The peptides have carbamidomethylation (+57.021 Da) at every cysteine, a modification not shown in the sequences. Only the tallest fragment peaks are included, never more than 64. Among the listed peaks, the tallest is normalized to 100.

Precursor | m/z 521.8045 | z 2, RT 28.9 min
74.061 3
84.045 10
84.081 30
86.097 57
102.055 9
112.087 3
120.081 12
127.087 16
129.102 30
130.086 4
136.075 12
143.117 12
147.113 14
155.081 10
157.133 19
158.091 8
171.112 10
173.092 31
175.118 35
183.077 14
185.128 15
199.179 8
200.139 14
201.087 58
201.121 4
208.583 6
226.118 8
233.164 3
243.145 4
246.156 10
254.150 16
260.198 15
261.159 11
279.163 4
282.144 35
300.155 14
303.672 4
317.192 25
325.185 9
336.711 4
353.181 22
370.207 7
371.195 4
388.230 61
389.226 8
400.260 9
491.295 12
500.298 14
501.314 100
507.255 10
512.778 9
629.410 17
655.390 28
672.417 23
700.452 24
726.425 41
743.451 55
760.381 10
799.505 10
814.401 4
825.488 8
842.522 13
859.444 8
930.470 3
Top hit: EAVAK(+43.01)LAAAR (probable)
Formula: C44H79N15O14 | Monoisotopic mass: 1041.5931 Da | Precursor mass error: +1.3 ppm | Share of listed intensity explained: 60% | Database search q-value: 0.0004 | Neutral mass: 1041.594 Da
Labelled peaks: 175.118 y1+ | 246.156 y2+ | 317.192 y3+ | 388.230 y4+ | 501.314 y5+ | 672.417 y6+ | 336.711 y6++ | 743.451 y7+ | 842.522 y8+ | 201.087 b2+ | 300.155 b3+ | 371.195 b4+ | 158.091 y1-NH3+ | 825.488 y8-NH3+ | 183.077 b2-H2O+ | 282.144 b3-H2O+ | 353.181 b4-H2O+ | 102.055 a1+ | 173.092 a2+ | 143.117 internal AV-CO | 157.133 internal LA-CO | 171.112 internal AV | 185.128 internal LA | 243.145 internal AK(+43.01) | 84.045 immonium E-H2O | 86.097 immonium L/I | 112.087 immonium R-NH3

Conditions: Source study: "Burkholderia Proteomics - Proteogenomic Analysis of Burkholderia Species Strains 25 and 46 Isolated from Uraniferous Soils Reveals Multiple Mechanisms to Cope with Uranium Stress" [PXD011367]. The origin of the sample is Burkholderia sp. H5.7(2011). The sample: strain: SRS-46; genome: SAMN08567954; material: cells; treatment: uranyl nitrate; dose: 1000 µM uranium; time: 1 day; medium: 4 M medium with 0.04% yeast extract. enzyme=trypsin. Run on Q Exactive.